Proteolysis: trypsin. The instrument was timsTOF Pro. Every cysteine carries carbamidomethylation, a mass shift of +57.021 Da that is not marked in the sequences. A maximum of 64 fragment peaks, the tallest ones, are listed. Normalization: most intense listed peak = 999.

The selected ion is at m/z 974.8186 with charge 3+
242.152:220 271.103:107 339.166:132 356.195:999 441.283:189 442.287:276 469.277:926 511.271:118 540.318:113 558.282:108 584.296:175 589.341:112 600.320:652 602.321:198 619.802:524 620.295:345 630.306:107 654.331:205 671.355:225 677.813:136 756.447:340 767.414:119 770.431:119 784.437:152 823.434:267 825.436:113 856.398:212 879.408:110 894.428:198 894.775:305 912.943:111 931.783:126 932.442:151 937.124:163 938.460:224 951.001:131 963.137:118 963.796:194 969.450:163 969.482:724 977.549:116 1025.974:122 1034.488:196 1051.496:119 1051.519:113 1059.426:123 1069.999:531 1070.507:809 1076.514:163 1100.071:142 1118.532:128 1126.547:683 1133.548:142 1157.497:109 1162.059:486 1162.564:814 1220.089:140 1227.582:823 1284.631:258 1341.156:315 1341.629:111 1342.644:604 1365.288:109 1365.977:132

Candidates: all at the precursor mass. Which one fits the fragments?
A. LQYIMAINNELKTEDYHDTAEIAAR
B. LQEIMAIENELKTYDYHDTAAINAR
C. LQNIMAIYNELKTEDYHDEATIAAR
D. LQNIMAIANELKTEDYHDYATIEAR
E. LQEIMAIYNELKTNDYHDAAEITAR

Choose D, LQNIMAIANELKTEDYHDYATIEAR. Matched fragment ions of the b and y series: 2 for A, 4 for B, 11 for C, 18 for D and 4 for E.

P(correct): 99%
Annotated peaks:
* 356.195 = b3
* 469.277 = b4
* 1227.582 = y21^2
* 1162.564 = y20^2+i
* 1070.507 = y18^2+i
* 1126.547 = y19^2
* 600.320 = b5
* 1069.999 = y18^2
* 619.802 = y10^2
* 1162.059 = y20^2
* 756.447 = a7
* 1341.156 = y23^2
* 823.434 = y7
* 671.355 = b6
* 938.460 = y8
* 242.152 = b2
* 856.398 = y14^2
* 654.331 = b6-NH3
* 1034.488 = y17^2
* 441.283 = a4
* 937.124 = y24^3
* 784.437 = b7
* 339.166 = b3-NH3
* 1025.974 = y17-NH3^2
* 767.414 = b7-NH3
* 589.341 = y5
* 912.943 = y15^2